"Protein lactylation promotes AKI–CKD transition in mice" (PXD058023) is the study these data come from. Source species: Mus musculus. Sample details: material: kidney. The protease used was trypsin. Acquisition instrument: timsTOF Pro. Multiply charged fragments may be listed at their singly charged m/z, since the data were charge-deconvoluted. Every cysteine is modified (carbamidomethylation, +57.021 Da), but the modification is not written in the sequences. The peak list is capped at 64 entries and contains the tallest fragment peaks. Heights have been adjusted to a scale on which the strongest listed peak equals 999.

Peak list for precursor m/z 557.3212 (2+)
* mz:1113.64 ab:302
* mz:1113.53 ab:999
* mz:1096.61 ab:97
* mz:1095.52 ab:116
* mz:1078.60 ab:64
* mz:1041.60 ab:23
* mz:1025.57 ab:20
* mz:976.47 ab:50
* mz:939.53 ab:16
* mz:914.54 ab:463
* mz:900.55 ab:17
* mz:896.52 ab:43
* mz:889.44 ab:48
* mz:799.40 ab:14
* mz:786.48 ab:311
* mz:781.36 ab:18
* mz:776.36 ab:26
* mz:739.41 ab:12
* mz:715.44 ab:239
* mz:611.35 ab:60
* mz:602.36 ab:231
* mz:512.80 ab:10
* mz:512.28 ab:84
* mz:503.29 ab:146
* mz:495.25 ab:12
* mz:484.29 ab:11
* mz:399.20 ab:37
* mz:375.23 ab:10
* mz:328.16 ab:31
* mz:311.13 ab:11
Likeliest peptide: AQQALVQK[+72.0211]R
Certainty: 90%
Next best: none
Mods: lactylation on K8; Molecular formula: C47H84N16O15; Theoretical neutral mass: 1112.6302 Da; Precursor error: -2.1 ppm; Share of listed intensity explained: 57%; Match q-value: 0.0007; Measured neutral mass: 1112.628 Da; Order not shown by the fragments: A1-Q2
Peak annotations: 311.13 -> b3-NH3, 328.16 -> b3, 375.23 -> y2, 399.20 -> b4, 484.29 -> a5, 495.25 -> b5-NH3, 503.29 -> y3, 512.28 -> b5, 602.36 -> y4, 611.35 -> b6, 715.44 -> y5, 739.41 -> b7, 786.48 -> y6, 914.54 -> y7, 939.53 -> b8, 1025.57 -> y8-NH3, 1113.64 -> precursor